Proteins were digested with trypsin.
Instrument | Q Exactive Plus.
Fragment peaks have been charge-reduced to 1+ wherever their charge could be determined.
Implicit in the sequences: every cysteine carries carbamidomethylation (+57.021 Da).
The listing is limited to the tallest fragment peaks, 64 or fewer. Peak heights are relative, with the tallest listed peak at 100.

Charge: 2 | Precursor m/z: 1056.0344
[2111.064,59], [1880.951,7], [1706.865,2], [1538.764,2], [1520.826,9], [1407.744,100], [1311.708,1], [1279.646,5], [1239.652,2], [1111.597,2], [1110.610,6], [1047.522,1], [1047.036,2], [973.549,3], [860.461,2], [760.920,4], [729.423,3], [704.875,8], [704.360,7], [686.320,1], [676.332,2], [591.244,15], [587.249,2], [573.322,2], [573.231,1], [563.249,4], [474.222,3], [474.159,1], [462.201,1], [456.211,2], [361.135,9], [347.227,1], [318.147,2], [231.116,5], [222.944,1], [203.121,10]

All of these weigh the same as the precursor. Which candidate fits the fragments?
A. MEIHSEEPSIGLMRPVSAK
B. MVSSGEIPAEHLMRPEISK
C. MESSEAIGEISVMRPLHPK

MVSSGEIPAEHLMRPEISK, labeled B. The number of matched b and y ions is 0 for A, 17 for B and 0 for C.

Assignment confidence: 99%
Identified fragments: 347.227 -> y3 | 573.322 -> y5 | 729.423 -> y6 | 860.461 -> y7 | 973.549 -> y8 | 1110.610 -> y9 | 1239.652 -> y10 | 1407.744 -> y12 | 1520.826 -> y13 | 760.920 -> y13^2 | 1706.865 -> y15 | 1880.951 -> y17 | 231.116 -> b2 | 318.147 -> b3 | 462.201 -> b5 | 591.244 -> b6 | 1538.764 -> b14 | 573.231 -> b6-18 | 686.320 -> b7-18 | 203.121 -> a2 | 563.249 -> a6 | 1047.036 -> precursor-18^2 | 1047.522 -> precursor-17^2 | 2111.064 -> precursor | 361.135 -> SSGE internal